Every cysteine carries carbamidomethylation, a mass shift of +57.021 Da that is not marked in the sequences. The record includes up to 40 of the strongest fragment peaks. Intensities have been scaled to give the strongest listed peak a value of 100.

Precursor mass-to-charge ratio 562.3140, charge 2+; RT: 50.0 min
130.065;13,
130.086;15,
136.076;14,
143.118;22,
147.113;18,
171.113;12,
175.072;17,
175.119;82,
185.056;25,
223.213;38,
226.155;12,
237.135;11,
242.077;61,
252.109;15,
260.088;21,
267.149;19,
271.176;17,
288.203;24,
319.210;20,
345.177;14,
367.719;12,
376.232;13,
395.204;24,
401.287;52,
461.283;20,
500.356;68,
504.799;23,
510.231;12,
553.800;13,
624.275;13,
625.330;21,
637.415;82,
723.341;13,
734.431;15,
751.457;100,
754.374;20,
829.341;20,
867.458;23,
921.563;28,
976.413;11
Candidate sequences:
1. DSGLNHVIIR, 0.99
PTMs: none; Monoisotopic mass: 1122.6146 Da; Cleavages seen: 9 of 9; Source protein: Uncharacterized protein ycf39 (KK1_034047, A0A151RPK0); Position in protein: 210-219; Taxon: Cajanus cajan; Precursor neutral mass: 1122.613 Da
Explained peaks:
143.118	int. GL-CO
171.113	int. GL
175.072	a2
175.119	y1
185.056	b2-H2O
237.135	int. HV
242.077	b3-H2O
252.109	int. NH
260.088	b3
271.176	y2-NH3
288.203	y2
319.210	y5++
367.719	y6-NH3++
376.232	y6++
401.287	y3
461.283	y8++
500.356	y4
504.799	y9++
553.800	parent-NH3++
624.275	b6
637.415	y5
723.341	b7
734.431	y6-NH3
751.457	y6
921.563	y8

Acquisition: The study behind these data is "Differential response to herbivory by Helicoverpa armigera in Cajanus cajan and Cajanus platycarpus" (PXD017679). The analysed material came from Cajanus cajan. Sample details: material: leaf. The digesting enzyme was trypsin. Spectra were acquired on Q Exactive HF.